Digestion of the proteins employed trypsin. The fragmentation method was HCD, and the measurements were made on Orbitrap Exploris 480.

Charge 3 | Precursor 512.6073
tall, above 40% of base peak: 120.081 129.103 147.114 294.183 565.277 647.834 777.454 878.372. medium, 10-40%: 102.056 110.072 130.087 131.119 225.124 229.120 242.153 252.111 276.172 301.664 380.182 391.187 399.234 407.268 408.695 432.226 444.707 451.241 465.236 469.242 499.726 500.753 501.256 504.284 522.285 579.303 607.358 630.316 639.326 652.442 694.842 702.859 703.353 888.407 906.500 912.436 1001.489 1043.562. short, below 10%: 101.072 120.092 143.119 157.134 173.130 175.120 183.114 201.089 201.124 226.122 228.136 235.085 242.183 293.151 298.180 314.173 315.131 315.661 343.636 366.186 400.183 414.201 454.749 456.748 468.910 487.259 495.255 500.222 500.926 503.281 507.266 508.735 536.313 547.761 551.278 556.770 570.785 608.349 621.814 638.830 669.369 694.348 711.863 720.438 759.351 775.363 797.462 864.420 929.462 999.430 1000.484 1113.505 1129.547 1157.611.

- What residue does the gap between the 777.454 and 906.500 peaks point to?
  The two peaks differ by 129.046; this matches glutamate (E), residue mass 129.043.

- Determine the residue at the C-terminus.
  Lysine [K].

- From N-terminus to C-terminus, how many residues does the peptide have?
  Length: 13 residues.

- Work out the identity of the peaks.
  [(147.114, "y1"), (294.183, "y2"), (407.268, "y3"), (536.313, "y4"), (607.358, "y5"), (720.438, "y6"), (777.454, "y7"), (906.500, "y8"), (1043.562, "y9"), (522.285, "y9(2+)"), (1157.611, "y10"), (579.303, "y10(2+)"), (647.834, "y11(2+)"), (432.226, "y11(3+)"), (711.863, "y12(2+)"), (242.153, "b2"), (630.316, "b5"), (315.661, "b5(2+)"), (759.351, "b6"), (380.182, "b6(2+)"), (408.695, "b7(2+)"), (929.462, "b8"), (465.236, "b8(2+)"), (500.753, "b9(2+)"), (1129.547, "b10"), (565.277, "b10(2+)"), (621.814, "b11(2+)"), (129.103, "y1-H2O"), (130.087, "y1-NH3"), (276.172, "y2-H2O"), (570.785, "y10-NH3(2+)"), (638.830, "y11-H2O(2+)"), (639.326, "y11-NH3(2+)"), (702.859, "y12-H2O(2+)"), (703.353, "y12-NH3(2+)"), (225.124, "b2-NH3"), (400.183, "b7-NH3(2+)"), (912.436, "b8-NH3"), (556.770, "b10-NH3(2+)"), (201.089, "int. AE"), (252.111, "int. HN"), (314.173, "int. LAE"), (101.072, "Imm-Q"), (102.056, "Imm-E"), (110.072, "Imm-H"), (120.081, "Imm-F"), (501.256, "b9(2+) iso1")]

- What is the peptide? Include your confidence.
  LQHNHEGLAELFK
How sure: confident